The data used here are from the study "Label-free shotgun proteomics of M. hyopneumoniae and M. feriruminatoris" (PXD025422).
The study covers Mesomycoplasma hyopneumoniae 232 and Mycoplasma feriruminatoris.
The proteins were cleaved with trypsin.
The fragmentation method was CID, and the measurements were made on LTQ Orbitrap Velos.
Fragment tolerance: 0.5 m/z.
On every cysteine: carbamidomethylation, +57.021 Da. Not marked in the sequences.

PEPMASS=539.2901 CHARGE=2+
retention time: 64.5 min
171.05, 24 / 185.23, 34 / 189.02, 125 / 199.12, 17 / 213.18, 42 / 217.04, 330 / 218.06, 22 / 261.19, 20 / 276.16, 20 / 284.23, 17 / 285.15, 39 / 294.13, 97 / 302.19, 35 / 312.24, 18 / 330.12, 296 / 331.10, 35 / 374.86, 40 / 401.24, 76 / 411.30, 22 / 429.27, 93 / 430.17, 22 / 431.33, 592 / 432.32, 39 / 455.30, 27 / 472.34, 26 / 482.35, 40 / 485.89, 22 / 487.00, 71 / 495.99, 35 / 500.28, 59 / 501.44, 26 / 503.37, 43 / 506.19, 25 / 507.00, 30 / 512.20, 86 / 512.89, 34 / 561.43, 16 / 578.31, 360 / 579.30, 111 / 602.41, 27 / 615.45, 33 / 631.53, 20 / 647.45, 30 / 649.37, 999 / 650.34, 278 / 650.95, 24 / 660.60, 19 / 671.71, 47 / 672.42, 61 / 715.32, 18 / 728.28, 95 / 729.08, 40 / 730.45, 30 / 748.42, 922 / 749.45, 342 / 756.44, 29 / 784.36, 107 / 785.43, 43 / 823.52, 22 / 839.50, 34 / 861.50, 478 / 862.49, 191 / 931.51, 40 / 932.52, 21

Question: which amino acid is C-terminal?
Lysine (K).

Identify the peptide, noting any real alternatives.
1. SEIVAFHFK [99%]

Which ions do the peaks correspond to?
y5 (649.37), y6 (748.42), y3 (431.33), y7 (861.50), y4 (578.31), y6 M+1 (749.45), b2 (217.04), b3 (330.12), y5 M+1 (650.34), y7 M+1 (862.49), a2 (189.02), y4 M+1 (579.30), b7 (784.36), y2 (294.13), b4 (429.27), a4 (401.24), b5 (500.28), b7 M+1 (785.43), b5-H2O (482.35), b8 (931.51), y3 M+1 (432.32), a3 (302.19), b6 (647.45), y6-H2O (730.45), a7 (756.44), b5 M+1 (501.44), b4 M+1 (430.17), b4-H2O (411.30), b8 M+1 (932.52), y2-H2O (276.16), b3-H2O (312.24), b2-H2O (199.12)